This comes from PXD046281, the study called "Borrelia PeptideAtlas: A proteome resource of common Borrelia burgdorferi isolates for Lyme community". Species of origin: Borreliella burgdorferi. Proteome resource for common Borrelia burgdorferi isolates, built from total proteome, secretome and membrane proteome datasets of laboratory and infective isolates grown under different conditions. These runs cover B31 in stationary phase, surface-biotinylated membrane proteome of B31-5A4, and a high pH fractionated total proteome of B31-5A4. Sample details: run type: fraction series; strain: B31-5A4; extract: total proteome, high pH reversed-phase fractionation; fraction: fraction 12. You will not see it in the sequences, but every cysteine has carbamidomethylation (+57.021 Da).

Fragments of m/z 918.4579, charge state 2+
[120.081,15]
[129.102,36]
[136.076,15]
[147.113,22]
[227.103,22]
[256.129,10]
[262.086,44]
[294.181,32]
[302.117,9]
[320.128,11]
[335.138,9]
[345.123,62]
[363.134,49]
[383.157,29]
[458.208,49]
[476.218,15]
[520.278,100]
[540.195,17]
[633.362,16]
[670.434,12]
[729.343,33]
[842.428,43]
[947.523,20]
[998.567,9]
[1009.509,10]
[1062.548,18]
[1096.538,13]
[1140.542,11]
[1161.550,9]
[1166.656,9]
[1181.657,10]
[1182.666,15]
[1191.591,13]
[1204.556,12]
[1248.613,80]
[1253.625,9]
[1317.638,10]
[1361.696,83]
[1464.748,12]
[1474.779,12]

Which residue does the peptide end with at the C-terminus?
The residue is lysine (K).

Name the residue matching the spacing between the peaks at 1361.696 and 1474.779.
The separation is 113.083, consistent with leucine or isoleucine (L/I) at residue mass 113.084.

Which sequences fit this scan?
1. [+42.0106]-AM[+15.9949]TILGEDGKEIPEFK (confident)

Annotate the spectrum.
{"y1": 147.11, "y2": 294.18, "y4": 520.28, "y5": 633.36, "y8": 947.52, "y9": 1062.55, "y10": 1191.59, "y11": 1248.61, "y12": 1361.70, "y13": 1474.78, "y1-H2O": 129.10, "int(PE)": 227.10, "imm. F": 120.08}

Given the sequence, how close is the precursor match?
Calculated m/z 918.4584 implies an error of -0.6 ppm.

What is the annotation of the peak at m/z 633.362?
m/z 633.362 = y5; the last 5 residues (IPEFK), charge 1+.

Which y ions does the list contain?
y1, y2, y4, y5, y8, y9, y10, y11, y12 and y13.

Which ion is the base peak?
At m/z 520.278 the ion is y4, which denotes the last 4 residues (PEFK), charge 1+.